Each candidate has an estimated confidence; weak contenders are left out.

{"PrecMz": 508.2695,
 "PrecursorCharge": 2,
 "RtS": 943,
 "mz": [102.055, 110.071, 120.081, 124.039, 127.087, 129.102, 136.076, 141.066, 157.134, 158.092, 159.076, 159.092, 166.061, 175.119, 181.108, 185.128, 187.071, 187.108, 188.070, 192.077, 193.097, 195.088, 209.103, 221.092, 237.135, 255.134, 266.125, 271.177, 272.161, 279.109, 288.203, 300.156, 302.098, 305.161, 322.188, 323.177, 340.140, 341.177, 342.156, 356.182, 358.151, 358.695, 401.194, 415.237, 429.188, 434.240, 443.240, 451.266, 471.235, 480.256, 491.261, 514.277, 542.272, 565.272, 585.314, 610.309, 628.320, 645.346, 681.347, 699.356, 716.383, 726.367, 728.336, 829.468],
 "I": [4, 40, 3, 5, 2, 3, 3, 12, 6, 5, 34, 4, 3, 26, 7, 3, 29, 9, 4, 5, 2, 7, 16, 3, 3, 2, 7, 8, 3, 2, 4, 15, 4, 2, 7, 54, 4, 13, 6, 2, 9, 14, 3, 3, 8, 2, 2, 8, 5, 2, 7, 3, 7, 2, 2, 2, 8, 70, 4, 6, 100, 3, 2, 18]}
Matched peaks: 716.383 -> y6, 645.346 -> y5, 323.177 -> y5^2, 110.071 -> imm H, 159.076 -> a2, 187.071 -> b2, 175.119 -> y1, 829.468 -> y7, 209.103 -> int. AH, 300.156 -> b3, 358.695 -> y6^2, 358.151 -> int. HGY, 271.177 -> y2-NH3, 451.266 -> y3, 628.320 -> y5-NH3, 429.188 -> int. AHGY, 322.188 -> int. IAH, 195.088 -> int. HG, 266.125 -> int. AHG, 181.108 -> int. AH-CO, 491.261 -> y4-NH3, 699.356 -> y6-NH3, 157.134 -> int. AI-CO, 471.235 -> int. HGYI, 158.092 -> y1-NH3, 288.203 -> y2, 185.128 -> int. AI, 415.237 -> y7^2, 272.161 -> a3, 221.092 -> int. GY, 136.076 -> imm Y, 728.336 -> b7, 193.097 -> int. GY-CO, 434.240 -> y3-NH3, 565.272 -> b6
Suggested sequence: DAIAHGYIR (confidence 99%)
Modified residues: none
Backbone bonds with an ion: 6 of 8
Source protein: Tyrosinase copper-binding domain-containing protein (O3P69_015327, A0AAW0T520)
Organism: Scylla paramamosain
Observed mass: 1014.524 Da

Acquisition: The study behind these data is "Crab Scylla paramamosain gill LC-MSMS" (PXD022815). Origin (species): Scylla paramamosain. Protein cleavage by trypsin. Run on Orbitrap Fusion Lumos, fragmented with HCD.